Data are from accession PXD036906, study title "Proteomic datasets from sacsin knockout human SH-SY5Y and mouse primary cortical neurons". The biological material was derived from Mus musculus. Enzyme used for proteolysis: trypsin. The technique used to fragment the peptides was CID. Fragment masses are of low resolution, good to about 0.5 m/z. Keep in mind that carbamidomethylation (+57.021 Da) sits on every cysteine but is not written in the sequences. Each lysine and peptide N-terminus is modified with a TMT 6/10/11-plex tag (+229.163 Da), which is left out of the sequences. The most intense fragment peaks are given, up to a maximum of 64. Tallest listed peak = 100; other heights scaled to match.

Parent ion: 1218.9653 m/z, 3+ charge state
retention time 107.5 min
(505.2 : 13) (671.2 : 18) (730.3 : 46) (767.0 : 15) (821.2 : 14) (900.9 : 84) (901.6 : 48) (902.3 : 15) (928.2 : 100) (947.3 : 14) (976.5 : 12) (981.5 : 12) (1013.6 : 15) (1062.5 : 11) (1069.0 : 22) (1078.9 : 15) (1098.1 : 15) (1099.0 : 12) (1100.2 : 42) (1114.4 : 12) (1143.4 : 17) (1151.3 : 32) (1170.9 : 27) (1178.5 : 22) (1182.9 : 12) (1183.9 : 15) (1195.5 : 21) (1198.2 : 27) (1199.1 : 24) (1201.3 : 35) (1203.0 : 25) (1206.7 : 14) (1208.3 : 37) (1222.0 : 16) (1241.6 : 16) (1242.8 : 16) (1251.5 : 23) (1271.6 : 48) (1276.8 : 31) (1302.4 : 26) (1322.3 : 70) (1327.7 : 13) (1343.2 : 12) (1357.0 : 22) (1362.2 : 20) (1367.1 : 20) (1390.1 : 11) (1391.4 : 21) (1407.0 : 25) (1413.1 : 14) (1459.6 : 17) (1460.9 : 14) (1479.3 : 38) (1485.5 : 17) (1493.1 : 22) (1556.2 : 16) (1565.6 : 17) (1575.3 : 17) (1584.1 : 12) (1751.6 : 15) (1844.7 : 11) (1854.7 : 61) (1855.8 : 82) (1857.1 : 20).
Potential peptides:
1. EQALPVGGVELHPEDPPQYQEVPLDEAVTLR (90%)
PTMs: only the fixed ones
Elemental formula: C160[13C]4H257N40[15N]O53
Calculated monoisotopic mass: 3653.8780 Da
Error: -1.1 ppm
Source protein: Transmembrane protein 132A (Tmem132a, Q922P8)
Organism: Mus musculus
Order not shown by the fragments: E1-L4, P5-G8, V9-H12, P13-D15, P16-Q18, E21-V22, P23-R31
Annotation: 1013.6 -> y9, 1241.6 -> y11, 767.0 -> y13(2+), 1854.7 -> y16, 928.2 -> y16(2+), 1493.1 -> y27(2+), 981.5 -> b8, 730.3 -> b12(2+), 900.9 -> b15(2+), 1143.4 -> b19(2+), 976.5 -> y17-H2O(2+), 1575.3 -> b27-H2O(2+), 1062.5 -> b18(2+) or b9-H2O, 1855.8 -> y16+i